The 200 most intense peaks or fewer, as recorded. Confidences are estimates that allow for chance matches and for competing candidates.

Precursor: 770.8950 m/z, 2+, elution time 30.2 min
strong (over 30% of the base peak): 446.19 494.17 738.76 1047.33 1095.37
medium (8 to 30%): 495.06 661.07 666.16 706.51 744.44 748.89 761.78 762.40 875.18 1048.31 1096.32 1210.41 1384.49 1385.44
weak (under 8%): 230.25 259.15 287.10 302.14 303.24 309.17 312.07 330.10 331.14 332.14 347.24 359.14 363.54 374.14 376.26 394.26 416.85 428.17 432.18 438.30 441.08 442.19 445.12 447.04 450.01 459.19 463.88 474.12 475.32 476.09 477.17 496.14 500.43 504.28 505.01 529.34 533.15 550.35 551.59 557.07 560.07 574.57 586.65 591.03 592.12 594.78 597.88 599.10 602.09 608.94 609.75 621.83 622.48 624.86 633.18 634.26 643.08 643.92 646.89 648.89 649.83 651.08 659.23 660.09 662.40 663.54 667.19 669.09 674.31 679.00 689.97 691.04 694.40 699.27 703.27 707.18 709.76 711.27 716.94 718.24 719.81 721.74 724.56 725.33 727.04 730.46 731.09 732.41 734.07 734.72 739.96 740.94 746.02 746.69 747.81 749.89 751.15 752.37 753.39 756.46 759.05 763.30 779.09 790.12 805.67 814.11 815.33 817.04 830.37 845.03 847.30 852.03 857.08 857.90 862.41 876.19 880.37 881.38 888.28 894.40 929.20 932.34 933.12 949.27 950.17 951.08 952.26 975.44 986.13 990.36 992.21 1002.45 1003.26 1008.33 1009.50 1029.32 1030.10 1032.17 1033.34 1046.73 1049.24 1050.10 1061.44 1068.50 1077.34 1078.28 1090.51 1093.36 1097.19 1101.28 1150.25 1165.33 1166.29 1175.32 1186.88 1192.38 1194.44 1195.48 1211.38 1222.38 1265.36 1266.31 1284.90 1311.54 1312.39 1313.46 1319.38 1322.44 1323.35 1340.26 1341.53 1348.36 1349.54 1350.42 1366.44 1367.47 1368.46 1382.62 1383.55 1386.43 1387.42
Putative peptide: [TMT6plex]-TDSQTIGDFATR (confidence 99%)
Mass error: +1.5 ppm
Bond coverage: 10 of 11
Fragment ions: 331.14 b1, 428.17 b2-H2O, 446.19 b2, 447.04 b2 isotope, 476.09 y4-H2O, 477.17 y4-NH3, 494.17 y4, 495.06 y4 isotope, 533.15 b3, 661.07 b4, 666.16 y6, 667.19 y6 isotope, 744.44 b5-H2O, 761.78 p-H2O^2+, 875.18 b6, 876.19 b6 isotope, 880.37 y8, 881.38 y8 isotope, 932.34 b7, 1008.33 y9, 1009.50 y9 isotope, 1029.32 b8-H2O, 1047.33 b8, 1048.31 b8 isotope, 1077.34 y10-H2O, 1078.28 y10-H2O isotope, 1095.37 y10, 1096.32 y10 isotope, 1194.44 b9, 1195.48 b9 isotope, 1210.41 y11, 1211.38 y11 isotope, 1265.36 b10, 1266.31 b10 isotope, 1348.36 b11-H2O, 1349.54 b11-H2O isotope, 1366.44 b11, 1367.47 b11 isotope

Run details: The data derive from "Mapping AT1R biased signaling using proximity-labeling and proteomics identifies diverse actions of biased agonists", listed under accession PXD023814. The sample analysed here came from Homo sapiens. The sample: material: cells (streptavidin-enriched proximity-labeled proteins); genotype: doxycycline-inducible AT1R-APEX overexpression; extract: biotin-streptavidin enrichment; method: TMT multiplexed labeling, Orbitrap. Digested with trypsin. Fragmentation = CID. Fragment m/z values are accurate only to about 0.5.